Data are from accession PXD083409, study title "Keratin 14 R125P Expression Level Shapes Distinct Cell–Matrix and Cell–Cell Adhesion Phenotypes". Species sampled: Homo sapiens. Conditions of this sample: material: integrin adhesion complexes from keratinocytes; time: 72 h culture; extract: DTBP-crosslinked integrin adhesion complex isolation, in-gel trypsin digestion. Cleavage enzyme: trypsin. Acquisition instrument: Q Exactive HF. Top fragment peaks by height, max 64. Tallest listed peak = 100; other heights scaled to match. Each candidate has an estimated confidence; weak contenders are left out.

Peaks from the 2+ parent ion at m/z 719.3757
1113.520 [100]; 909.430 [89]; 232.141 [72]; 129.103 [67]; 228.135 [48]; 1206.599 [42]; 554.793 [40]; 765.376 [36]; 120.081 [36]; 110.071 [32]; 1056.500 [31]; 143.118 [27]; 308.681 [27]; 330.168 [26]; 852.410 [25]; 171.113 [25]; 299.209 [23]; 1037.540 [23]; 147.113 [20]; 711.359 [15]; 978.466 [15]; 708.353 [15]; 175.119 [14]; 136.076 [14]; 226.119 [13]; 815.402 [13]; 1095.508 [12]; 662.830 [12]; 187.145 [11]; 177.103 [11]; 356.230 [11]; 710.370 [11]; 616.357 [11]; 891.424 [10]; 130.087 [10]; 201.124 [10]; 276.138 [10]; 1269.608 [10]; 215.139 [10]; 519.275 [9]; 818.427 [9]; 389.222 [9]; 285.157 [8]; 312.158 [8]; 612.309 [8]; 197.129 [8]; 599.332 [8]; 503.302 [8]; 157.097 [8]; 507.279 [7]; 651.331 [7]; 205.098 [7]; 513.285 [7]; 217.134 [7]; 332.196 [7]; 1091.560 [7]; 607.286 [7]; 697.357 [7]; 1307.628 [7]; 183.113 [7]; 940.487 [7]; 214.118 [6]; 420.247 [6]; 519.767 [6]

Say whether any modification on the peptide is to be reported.
No modification to report.

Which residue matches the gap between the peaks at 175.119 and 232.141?
Between the peaks lies a gap of 57.022, matching glycine (G), for which the residue mass is 57.021.

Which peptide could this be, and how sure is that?
* ITDLYTDLRDGR (confidence 90%)

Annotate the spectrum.
175.119: y1 | 232.141: y2 | 616.357: y5 | 554.793: y9^2 | 612.309: y10^2 | 662.830: y11^2 | 215.139: b2 | 330.168: b3 | 1091.560: b9 | 1206.599: b10 | 599.332: y5-17 | 815.402: y7-17 | 978.466: y8-17 | 1307.628: y11-17 | 197.129: b2-18 | 312.158: b3-18 | 187.145: a2 | 710.370: p-18^2 | 136.076: immonium Y

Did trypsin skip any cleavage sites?
1 missed: after R9.

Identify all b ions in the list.
b2, b3, b9 and b10.

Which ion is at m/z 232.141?
It is y2 at m/z 232.141: the last 2 residues (GR), charge 1+.

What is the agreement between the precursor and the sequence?
The error is +7.6 ppm, given a calculated m/z of 719.3703.